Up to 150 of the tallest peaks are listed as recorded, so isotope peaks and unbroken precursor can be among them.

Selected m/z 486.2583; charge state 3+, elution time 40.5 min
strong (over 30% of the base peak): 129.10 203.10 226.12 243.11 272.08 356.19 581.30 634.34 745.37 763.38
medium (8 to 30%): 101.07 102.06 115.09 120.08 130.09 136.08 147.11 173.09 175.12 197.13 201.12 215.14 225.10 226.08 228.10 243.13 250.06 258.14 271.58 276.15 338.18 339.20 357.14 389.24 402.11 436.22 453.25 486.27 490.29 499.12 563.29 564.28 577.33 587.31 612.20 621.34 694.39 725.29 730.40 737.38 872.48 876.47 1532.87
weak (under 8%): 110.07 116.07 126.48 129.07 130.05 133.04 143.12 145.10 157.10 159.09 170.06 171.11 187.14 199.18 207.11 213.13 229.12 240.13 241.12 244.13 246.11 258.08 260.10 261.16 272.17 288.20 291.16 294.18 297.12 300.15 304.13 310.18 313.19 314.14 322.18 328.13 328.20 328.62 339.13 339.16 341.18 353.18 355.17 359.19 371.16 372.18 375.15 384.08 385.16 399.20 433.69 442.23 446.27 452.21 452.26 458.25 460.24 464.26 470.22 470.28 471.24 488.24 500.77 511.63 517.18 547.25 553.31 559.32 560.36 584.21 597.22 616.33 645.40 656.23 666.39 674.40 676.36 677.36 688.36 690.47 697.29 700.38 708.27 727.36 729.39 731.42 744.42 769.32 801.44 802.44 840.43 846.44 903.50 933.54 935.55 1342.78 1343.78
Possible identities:
* QNLPQLEGSTIEK, 0.99
Molecular formula: C62H105N17O23
Calculated mass: 1455.7569 Da
Precursor mass error: -2.6 ppm
Explained intensity: 51%
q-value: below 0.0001
Protein's organism: Sordaria macrospora
Order not fixed by the main ion series: Q1-N2, G8-S9
Peak identities: 102.06 (immonium E); 129.10 (y1-H2O); 130.09 (y1-NH3); 147.11 (y1); 187.14 (int. TI-CO); 197.13 (int. TI-H2O); 215.14 (int. TI); 225.10 (b2-H2O); 226.08 (b2-NH3); 226.12 (int. PQ); 228.10 (int. GST-H2O); 243.11 (b2); 243.13 (int. LE); 246.11 (int. GST); 258.14 (y2-H2O); 276.15 (y2); 300.15 (int. LEG); 328.20 (a3); 338.18 (b3-H2O); 339.16 (b3-NH3); 339.20 (int. LPQ); 356.19 (b3); 359.19 (int. GSTI); 375.15 (int. EGST); 389.24 (y3); 436.22 (b4-NH3); 453.25 (b4); 490.29 (y4); 553.31 (a5); 563.29 (b5-H2O); 564.28 (b5-NH3); 581.30 (b5); 616.33 (y6-H2O); 634.34 (y6); 666.39 (a6); 677.36 (b6-NH3); 694.39 (b6); 745.37 (y7-H2O); 763.38 (y7); 876.47 (y8)

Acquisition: Organism: Sordaria macrospora. Sample details: strain: R19027 (wild type); genotype: wild type; genome: PRJNA391581; material: mycelium; time: 7 days; medium: BMM liquid medium; method: trypsin digestion, pH 8. Digestion of the proteins employed trypsin.